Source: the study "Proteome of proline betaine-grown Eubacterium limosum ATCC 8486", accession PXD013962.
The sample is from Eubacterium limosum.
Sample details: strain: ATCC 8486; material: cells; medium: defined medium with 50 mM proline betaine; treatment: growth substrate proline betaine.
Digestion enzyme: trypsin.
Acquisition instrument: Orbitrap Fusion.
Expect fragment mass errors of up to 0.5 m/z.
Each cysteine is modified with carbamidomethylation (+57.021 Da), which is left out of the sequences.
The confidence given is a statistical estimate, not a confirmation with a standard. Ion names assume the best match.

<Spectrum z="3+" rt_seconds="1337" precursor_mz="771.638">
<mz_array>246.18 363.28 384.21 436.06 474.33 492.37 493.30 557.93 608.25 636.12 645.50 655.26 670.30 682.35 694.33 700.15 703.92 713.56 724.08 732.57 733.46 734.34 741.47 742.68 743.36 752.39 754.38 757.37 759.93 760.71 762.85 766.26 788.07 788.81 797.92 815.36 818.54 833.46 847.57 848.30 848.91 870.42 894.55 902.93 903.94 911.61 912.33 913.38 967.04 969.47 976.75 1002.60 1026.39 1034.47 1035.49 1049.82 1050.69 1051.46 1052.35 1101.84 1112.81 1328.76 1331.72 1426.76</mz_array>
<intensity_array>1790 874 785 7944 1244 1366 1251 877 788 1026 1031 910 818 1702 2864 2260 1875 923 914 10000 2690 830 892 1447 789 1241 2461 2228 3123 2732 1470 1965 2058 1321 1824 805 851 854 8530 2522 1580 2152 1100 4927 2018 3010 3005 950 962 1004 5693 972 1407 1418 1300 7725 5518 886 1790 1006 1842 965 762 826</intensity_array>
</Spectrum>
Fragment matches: y2 +AR = 246.18, y5 +CDN[Deamidated] = 636.12, y7 +PH = 870.42, y7++ = 436.06, y9++ +ED = 557.93, y11++ +YE = 703.92, y12++ +G = 732.57, y14++ +TE = 847.57, y15++ +Q = 911.61, y15+++ = 608.25, y17++ +FE = 1049.82, y17+++ = 700.15, b3 +TNF = 363.28, b4 +E = 492.37, b16++ = 976.75, b17++ +N[Deamidated] = 1034.47
Top hit: TNFEQTEGYEEDPHCDN[Deamidated]AR
Confidence: 0.98
Mods: deamidation on N17; Molecular formula: C94H133N27O40S; Monoisotopic mass: 2311.8924 Da; Intensity explained: 43%; Order not shown by the fragments: T1-N2, T6-E7, Y9-E10, E11-D12, P13-H14, C15-D16, A18-R19